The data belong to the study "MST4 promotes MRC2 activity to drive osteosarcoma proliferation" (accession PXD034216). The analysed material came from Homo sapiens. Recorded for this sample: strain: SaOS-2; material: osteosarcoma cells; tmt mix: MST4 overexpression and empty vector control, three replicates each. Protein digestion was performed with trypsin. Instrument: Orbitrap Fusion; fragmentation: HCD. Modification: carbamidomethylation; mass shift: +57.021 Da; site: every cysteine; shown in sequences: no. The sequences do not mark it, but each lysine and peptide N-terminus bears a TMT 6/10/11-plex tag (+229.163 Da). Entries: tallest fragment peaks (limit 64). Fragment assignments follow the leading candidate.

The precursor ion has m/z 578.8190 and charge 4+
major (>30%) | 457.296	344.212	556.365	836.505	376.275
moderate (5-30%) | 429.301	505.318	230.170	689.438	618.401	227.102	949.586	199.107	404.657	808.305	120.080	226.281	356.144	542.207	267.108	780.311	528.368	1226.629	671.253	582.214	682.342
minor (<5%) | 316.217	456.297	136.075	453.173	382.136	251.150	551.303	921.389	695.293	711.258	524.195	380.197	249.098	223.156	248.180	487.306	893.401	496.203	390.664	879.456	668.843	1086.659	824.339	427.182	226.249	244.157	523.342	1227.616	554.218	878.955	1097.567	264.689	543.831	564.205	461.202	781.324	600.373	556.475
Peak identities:
m/z 376.28: y1 +K
m/z 505.32: y2 +E
m/z 618.40: y3 +L
m/z 689.44: y4 +A
m/z 836.51: y5 +F
m/z 949.59: y6 +L
m/z 1086.66: y7 +H
m/z 543.83: y7²⁺
m/z 878.96: y13²⁺
m/z 344.21: b1 +N
m/z 457.30: b2 +L
m/z 556.37: b3 +V
m/z 1097.57: b8
m/z 682.34: b10²⁺ +EH
m/z 487.31: y2-H2O
m/z 244.16: y2-H2O²⁺
m/z 316.22: a1
m/z 429.30: a2
m/z 528.37: a3
m/z 199.11: int(PE-CO)
m/z 223.16: int(HL-CO)
m/z 227.10: int(PE)
m/z 249.10: int(EH-H2O)
m/z 251.15: int(HL)
m/z 267.11: int(EH)
m/z 356.14: int(PEE)
m/z 382.14: int(DEH)
m/z 427.18: int(PEEA)
m/z 453.17: int(ADEH)
m/z 542.21: int(PEEAD)
m/z 671.25: int(PEEADE)
m/z 120.08: imm. F
m/z 230.17: intact tag
m/z 879.46: y13²⁺ 13C
Shortlist:
1. NLVPEEADEHLFALEK, 99%
Modifications: only the fixed ones
Formula: C99[13C]8H168N22[15N]2O32
Theoretical neutral mass: 2311.2466 Da
Error: +0.1 ppm
Backbone bonds with an ion: 11 of 15
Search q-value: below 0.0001
Protein match: Glutathione-specific gamma-glutamylcyclotransferase 2 (CHAC2, Q8WUX2)
Taxon: Homo sapiens
Precursor neutral mass: 2311.247 Da